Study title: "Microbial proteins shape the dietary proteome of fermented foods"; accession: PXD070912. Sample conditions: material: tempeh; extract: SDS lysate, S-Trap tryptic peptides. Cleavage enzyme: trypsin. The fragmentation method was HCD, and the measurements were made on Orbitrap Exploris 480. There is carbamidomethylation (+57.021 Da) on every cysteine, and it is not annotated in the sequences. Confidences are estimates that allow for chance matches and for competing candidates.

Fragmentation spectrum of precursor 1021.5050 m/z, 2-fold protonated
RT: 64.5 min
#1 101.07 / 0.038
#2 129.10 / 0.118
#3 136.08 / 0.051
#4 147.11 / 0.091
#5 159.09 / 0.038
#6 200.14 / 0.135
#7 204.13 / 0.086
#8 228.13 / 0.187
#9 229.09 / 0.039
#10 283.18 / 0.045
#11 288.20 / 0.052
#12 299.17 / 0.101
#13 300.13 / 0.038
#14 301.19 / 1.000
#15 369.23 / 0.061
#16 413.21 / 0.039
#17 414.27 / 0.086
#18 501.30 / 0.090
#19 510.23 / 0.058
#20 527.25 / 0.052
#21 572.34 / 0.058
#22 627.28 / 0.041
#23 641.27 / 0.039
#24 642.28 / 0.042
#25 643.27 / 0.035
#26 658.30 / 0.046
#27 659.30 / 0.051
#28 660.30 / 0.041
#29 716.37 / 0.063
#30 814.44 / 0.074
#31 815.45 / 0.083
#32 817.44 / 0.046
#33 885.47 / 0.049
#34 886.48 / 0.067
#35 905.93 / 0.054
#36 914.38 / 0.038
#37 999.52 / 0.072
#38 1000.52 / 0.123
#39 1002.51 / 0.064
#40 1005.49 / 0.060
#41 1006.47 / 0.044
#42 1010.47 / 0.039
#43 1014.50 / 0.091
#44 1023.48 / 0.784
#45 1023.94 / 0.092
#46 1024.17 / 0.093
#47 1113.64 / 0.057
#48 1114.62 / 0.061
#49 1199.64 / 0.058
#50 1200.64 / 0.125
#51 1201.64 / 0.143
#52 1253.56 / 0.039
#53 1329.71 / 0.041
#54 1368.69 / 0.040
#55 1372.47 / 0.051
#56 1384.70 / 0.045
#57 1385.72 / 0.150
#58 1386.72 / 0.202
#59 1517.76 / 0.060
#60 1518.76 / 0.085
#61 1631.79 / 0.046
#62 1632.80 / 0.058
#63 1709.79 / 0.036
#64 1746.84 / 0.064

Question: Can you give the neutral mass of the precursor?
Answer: In daltons, 2040.995, from (m/z − 1.00728) × 2.

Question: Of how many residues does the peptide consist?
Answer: Its length is 21 residues.

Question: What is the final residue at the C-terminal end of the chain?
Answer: Residue: lysine (K).

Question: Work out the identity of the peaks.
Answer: 147.11 y1 +K | 204.13 y2 +G | 301.19 y3 +P | 414.27 y4 +L | 501.30 y5 +S | 572.34 y6 +A | 814.44 y9 +GNA | 885.47 y10 +A | 999.52 y11 +N | 1199.64 y13 +SL | 1384.70 y15 +GQ | 228.13 b2 +NL | 299.17 b3 +A | 413.21 b4 +N | 527.25 b5 +N | 658.30 b6 +M | 129.10 y1-18 | 283.18 y3-18 | 510.23 b5-17 | 641.27 b6-17 | 200.14 a2 | 300.13 internal-ANN | 101.07 imm(Q)

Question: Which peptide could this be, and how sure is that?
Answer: NLANNMGQSLNAGNAASLPGK, 99%

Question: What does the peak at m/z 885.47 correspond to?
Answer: The peak at m/z 885.47 belongs to y10, i.e. the last 10 residues (AGNAASLPGK), charge 1+.

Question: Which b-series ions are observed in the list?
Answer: b2, b3, b4, b5 and b6.